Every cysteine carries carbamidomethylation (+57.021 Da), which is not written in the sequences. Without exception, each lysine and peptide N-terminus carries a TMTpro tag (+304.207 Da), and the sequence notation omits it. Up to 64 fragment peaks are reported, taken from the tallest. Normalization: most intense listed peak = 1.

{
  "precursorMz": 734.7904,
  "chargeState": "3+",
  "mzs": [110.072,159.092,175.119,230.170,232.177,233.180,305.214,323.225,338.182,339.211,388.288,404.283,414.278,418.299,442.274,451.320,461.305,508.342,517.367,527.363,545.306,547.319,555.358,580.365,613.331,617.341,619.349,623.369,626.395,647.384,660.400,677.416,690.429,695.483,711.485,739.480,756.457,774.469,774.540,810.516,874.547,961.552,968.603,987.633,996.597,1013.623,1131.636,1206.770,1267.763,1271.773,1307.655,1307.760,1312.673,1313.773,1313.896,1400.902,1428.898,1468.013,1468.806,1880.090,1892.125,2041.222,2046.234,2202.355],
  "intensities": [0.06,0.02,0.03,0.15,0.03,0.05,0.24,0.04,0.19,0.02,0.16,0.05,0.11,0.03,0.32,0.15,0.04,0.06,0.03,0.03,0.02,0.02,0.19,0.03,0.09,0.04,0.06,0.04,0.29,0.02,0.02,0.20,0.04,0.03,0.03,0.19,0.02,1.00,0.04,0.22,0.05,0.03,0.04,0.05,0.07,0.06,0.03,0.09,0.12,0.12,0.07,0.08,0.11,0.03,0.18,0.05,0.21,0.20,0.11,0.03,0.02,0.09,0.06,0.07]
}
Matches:
* HIAIAWKPPEK, 0.99
Molecular formula: C86[13C]21H171N19[15N]6O23 | Theoretical neutral mass: 2201.3506 Da | Matched intensity: 58% | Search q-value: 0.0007
Peaks accounted for: 110.072 [imm. H]; 159.092 [imm. W]; 305.214 [intact tag]; 339.211 [y3(2+)]; 414.278 [a1]; 442.274 [b1]; 451.320 [y1]; 527.363 [a2]; 555.358 [b2]; 580.365 [y2]; 626.395 [b3]; 677.416 [y3]; 690.429 [internal AWK]; 711.485 [a4]; 739.480 [b4]; 756.457 [y4-H2O]; 774.469 [y4]; 810.516 [b5]; 968.603 [a6]; 996.597 [b6]; 1206.770 [y5]; 1400.902 [a7]; 1428.898 [b7]; 2202.355 [prec]

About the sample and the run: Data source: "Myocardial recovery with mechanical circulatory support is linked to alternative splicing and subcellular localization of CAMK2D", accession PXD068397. The biological material was derived from Homo sapiens. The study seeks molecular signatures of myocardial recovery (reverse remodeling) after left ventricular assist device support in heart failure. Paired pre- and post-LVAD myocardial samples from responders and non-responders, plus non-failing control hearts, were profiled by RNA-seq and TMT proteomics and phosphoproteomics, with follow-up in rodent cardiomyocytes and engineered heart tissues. Peptides were generated by digestion with trypsin. Tandem mass spectra were obtained on Q Exactive HF-X. Processing: isotope clusters collapsed and converted to charge 1; other peaks left as measured.